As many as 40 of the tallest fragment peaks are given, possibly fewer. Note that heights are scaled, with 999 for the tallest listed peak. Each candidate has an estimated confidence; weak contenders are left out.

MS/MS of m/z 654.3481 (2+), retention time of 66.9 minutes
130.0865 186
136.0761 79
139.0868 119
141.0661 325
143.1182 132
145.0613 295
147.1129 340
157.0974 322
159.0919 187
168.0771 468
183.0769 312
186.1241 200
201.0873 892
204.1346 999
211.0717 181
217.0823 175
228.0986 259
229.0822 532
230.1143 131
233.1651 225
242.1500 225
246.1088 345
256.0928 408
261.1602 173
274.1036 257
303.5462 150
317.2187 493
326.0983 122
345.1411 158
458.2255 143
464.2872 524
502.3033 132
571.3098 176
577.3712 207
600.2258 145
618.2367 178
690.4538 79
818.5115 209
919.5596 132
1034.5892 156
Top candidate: (+57.02)-DTDTGALLFIGK
Assignment confidence: favoured, 70%
Other contenders: something else (outside chance, 30%)
What each peak is: y2 = 204.1346 | y4 = 464.2872 | y3 = 317.2187 | b2-H2O = 256.0928 | a2 = 246.1088 | y1 = 147.1129 | a1 = 145.0613 | b2 = 274.1036 | int. LF-CO = 233.1651 | int. GAL = 242.1500 | y8 = 818.5115 | y5 = 577.3712 | y2-H2O = 186.1241 | y1-NH3 = 130.0865 | b6 = 618.2367 | int. TD = 217.0823 | int. LF = 261.1602 | int. DTGA = 345.1411 | y10 = 1034.5892 | b6-H2O = 600.2258 | y9 = 919.5596 | int. TGA = 230.1143 | y6 = 690.4538

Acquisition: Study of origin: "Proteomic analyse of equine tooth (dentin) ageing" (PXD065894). The analysed material came from Equus caballus. Sample details: material: dentin. Enzyme used for proteolysis: trypsin. These spectra were measured on Q Exactive HF.